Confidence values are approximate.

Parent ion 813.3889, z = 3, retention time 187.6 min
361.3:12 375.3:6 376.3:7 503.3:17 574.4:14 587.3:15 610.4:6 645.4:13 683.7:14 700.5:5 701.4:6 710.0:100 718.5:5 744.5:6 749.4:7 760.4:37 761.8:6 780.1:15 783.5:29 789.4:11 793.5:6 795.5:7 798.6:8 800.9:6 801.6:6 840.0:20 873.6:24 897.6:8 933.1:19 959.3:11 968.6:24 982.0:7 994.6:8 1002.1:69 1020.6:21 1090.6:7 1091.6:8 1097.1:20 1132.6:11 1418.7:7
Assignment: [TMT6plex]-MPPYDEQT[Formyl]QAFIDAAQEAR - 0.85
Formula: C103[13C]4H161N26[15N]O36S; Theoretical neutral mass: 2437.1423 Da; Precursor error: +1.1 ppm; Matched intensity: 66%; Backbone bonds with an ion: 13 of 18; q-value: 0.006; Protein: Glucosidase 2 subunit beta (PRKCSH, P14314); Protein positions: 356-374; Protein's organism: Homo sapiens; Neutral mass: 2437.145 Da
Peaks accounted for:
y3: 375.3
y4: 503.3
y5: 574.4
y6: 645.4
y7: 760.4
y8: 873.6
y9: 1020.6
y10: 1091.6
b1: 361.3
b4: 718.5
b7: 1090.6
b10: 1418.7
b10++: 710.0
b11++: 783.5
b12++: 840.0
b13++: 897.6
b14++: 933.1
b15++: 968.6
b17++: 1097.1
b18++: 1132.6
y17-H2O++: 982.0
b4-H2O: 700.5

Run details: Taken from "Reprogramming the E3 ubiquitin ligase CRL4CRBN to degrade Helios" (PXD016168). Organism(s): Homo sapiens. Sample details: run type: fraction series; strain: Jurkat; material: cells; health: T-cell acute lymphoblastic leukemia cell line; time: 4 hours; tmt channels: vehicle (DMSO) x3, ALV1 1 µM, ALV2 1 µM; fraction: 21. enzyme=trypsin. Setup: Orbitrap Fusion Lumos, CID. Fragments were measured at unit resolution, so match them within 0.5 m/z.